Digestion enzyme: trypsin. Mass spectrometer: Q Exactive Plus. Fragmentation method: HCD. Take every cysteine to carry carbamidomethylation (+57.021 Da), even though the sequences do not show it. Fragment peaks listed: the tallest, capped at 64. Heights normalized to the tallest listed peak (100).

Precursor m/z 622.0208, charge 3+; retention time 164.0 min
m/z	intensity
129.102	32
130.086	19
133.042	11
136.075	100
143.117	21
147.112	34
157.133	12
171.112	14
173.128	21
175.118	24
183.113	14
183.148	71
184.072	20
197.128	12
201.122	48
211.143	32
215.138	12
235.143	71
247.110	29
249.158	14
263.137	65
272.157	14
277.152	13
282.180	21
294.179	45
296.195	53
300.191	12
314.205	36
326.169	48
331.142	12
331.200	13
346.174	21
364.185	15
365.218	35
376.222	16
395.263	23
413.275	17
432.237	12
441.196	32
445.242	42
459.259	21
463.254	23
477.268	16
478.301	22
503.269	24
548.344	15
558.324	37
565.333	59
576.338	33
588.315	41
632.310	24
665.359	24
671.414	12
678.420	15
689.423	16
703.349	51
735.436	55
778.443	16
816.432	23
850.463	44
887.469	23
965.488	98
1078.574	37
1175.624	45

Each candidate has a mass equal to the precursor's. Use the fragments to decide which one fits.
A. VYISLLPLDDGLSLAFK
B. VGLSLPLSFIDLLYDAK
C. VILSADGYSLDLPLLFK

(A)
Totals of matched b and y ions: 18 for A, 1 for B and 3 for C.

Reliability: very strong, 99%
Fragment ions:
y1-H2O 129.102
y1-NH3 130.086
Imm-Y 136.075
internal-GL-CO 143.117
y1 147.112
internal-GL 171.112
internal-IS-CO 173.128
y3²⁺ 183.113
internal-LP-CO 183.148
internal-IS 201.122
internal-LP 211.143
a2 235.143
b2 263.137
internal-SLA 272.157
y2-NH3 277.152
y2 294.179
internal-ISL-H2O 296.195
internal-ISL 314.205
internal-PLD 326.169
y6-NH3²⁺ 331.200
internal-YIS-H2O 346.174
internal-YIS 364.185
y3 365.218
b3 376.222
internal-PLDD 441.196
b4-H2O 445.242
b4 463.254
internal-YISL 477.268
y4 478.301
a5 548.344
b5-H2O 558.324
y5 565.333
b5 576.338
y11²⁺ 588.315
b6-H2O 671.414
y6 678.420
b6 689.423
y7 735.436
y8 850.463
y9 965.488
y10 1078.574
y11 1175.624